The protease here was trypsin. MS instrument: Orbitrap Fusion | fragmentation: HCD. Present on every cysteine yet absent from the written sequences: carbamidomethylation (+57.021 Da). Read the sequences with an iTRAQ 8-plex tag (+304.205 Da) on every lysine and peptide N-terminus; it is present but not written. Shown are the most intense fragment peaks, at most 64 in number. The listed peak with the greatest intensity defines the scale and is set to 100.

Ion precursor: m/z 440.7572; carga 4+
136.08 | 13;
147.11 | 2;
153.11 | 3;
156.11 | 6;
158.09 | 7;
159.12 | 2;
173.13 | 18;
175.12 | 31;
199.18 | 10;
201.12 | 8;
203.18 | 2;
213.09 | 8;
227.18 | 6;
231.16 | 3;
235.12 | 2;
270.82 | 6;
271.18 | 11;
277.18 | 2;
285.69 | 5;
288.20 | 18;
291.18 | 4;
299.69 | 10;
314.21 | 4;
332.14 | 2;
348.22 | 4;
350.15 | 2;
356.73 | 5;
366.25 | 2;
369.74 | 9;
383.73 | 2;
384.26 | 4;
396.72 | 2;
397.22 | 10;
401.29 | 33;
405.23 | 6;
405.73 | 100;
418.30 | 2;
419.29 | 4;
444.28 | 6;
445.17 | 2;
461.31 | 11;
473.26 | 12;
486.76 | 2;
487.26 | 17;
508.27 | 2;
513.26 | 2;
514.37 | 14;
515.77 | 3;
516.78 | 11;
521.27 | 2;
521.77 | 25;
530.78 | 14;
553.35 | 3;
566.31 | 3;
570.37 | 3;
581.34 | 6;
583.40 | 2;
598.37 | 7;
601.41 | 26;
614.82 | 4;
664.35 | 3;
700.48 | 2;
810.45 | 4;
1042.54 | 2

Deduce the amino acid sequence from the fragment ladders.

Precursor (4+) at m/z 440.7572: neutral mass 1759.000 Da.

y series, C-terminal residue first, counted from water plus a proton (19.018):
y1 175.12: +156.10 = R
y2 288.20: +113.08 = L/I
y3 401.29: +113.09 = L/I
y4 514.37: +113.08 = L/I
y5 601.41: +87.04 = S
y6 700.48: +99.07 = V
Spacing between the final y ion and MH+: 1059.53 = a gap of unknown composition

Take a proton (1.007) as the start and read the b series from the N-terminus:
b1 461.31: +460.30 = R with the terminal +304.21
b2 598.37: +137.06 = H
b4 810.45: +212.08 = a gap, perhaps D + P

Joining the ladders at b 810.45 and y 700.48: 250.08 = a gap, perhaps S + Y

These singly charged ions give only part of the sequence: RH<gap 212.08><gap 250.08>VSLLLR. L stands for leucine or isoleucine, which have the same mass.

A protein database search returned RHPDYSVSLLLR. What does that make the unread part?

The gap of 212.08 is PD, calculated 212.080.
The gap of 250.08 is YS, calculated 250.095.
The peptide's calculated mass is 1759.005 Da.

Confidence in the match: 99%
Matched peaks: 405.73 (b4++); 401.29 (y3); 175.12 (y1); 601.41 (y5); 521.77 (b6-H2O++); 288.20 (y2); 173.13 (int. SL-CO); 487.26 (b5++); 530.78 (b6++); 514.37 (y4); 136.08 (imm. Y); 271.18 (y2-NH3); 461.31 (b1); 299.69 (b2++); 199.18 (int. LL-CO); 397.22 (b4-NH3++); 201.12 (int. SL); 213.09 (int. PD); 598.37 (b2); 158.09 (y1-NH3); 581.34 (b2-NH3); 270.82 (b4+++); 227.18 (int. LL); 314.21 (int. SLL); 384.26 (y3-NH3); 348.22 (b3++); 614.82 (b8-H2O++); 810.45 (b4); 291.18 (b2-NH3++); 231.16 (b1++); 570.37 (a2); 235.12 (int. HP); 1042.54 (b6-H2O); 700.48 (y6); 396.72 (b4-H2O++); 583.40 (y5-H2O); 350.15 (int. HPD)